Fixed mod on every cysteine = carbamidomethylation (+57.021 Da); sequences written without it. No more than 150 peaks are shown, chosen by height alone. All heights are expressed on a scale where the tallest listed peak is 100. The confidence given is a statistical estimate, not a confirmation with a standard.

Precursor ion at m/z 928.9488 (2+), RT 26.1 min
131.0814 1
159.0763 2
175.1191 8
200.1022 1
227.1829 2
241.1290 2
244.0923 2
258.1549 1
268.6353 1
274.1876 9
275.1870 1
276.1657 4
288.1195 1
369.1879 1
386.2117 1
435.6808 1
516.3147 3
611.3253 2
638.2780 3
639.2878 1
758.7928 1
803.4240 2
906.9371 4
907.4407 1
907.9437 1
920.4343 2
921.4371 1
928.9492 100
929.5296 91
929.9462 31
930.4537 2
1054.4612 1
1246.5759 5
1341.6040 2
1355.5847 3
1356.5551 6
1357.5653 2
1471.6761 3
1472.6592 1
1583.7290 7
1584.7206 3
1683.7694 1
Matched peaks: 175.1191 -> y1 +R; 274.1876 -> y2 +V; 516.3147 -> y4 +IE; 803.4240 -> y7 +TGE; 1246.5759 -> y11; 1471.6761 -> y13 +PQ; 258.1549 -> b2 +TR; 386.2117 -> b3 +Q; 611.3253 -> b5 +PQ; 1054.4612 -> b9; 1341.6040 -> b12 +TGE; 1583.7290 -> b14 +IE; 241.1290 -> b2-NH3; 369.1879 -> b3-NH3; 920.4343 -> parent-NH3++; 928.9492 -> parent++; 131.0814 -> int(TG-CO); 159.0763 -> int(TG); 288.1195 -> int(GET); 1584.7206 -> b14 13C
Assignment: TRQPQPCGETGEIEVR, probability 90%
PTMs: only the fixed ones
Molecular formula: C75H125N25O28S
Calculated mass: 1855.8847 Da
Precursor error: -0.9 ppm
Matched intensity: 49%
Cleavages seen: 7 of 15
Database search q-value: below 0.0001

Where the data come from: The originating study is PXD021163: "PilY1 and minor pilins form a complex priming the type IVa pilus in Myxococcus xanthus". Sample: Myxococcus xanthus DK 1622. Cells lysed in 2% SLS at 95 °C, reduced (TCEP), alkylated (iodoacetamide), acetone precipitated, trypsin digested, C18 desalted; nanoLC C18 120 min gradient on Q Exactive Plus, data-dependent MS/MS, label-free quantification (iBAQ). Sample conditions: strain: DK1622 derivative. Proteolytic enzyme: trypsin.